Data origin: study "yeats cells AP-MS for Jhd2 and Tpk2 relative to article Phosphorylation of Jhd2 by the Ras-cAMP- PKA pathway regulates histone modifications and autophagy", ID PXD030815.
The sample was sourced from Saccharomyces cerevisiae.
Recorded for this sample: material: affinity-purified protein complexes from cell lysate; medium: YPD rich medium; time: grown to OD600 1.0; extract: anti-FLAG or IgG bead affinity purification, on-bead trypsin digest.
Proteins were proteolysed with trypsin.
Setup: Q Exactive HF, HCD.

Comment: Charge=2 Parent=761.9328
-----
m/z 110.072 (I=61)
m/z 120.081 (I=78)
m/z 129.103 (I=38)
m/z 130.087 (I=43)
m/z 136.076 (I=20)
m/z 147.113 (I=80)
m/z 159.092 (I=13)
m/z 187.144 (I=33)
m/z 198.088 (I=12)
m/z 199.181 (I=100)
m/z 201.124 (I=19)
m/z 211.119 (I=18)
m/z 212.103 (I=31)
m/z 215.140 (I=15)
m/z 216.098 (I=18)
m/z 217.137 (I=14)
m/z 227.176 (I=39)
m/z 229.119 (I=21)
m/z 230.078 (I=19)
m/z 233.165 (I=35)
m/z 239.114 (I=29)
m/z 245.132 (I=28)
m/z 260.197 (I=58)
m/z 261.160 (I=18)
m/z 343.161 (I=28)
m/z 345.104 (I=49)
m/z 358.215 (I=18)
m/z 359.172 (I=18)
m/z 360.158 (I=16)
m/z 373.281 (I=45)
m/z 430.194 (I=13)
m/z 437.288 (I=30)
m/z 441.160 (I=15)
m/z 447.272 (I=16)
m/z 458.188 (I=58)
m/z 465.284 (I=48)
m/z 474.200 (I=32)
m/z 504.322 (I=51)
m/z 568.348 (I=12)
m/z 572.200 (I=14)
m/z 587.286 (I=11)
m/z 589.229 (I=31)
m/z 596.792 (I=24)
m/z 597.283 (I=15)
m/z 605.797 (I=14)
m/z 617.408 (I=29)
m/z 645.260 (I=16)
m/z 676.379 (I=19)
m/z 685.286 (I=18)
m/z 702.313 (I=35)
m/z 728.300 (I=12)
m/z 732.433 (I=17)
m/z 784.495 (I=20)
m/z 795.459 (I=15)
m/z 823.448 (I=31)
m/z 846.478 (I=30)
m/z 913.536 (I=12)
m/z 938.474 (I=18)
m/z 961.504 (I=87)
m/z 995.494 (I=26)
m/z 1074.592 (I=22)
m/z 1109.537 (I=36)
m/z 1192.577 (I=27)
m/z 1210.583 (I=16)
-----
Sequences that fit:
  LFSYVEPVLVASAK (0.50)
Observed mass: 1521.851 Da
Fragment assignments: 120.081 (immonium F), 129.103 (y1-H2O), 130.087 (y1-NH3), 136.076 (immonium Y), 147.113 (y1), 201.124 (y2-NH3), 233.165 (a2), 261.160 (b2), 358.215 (y4-H2O), 784.495 (y8), 913.536 (y9)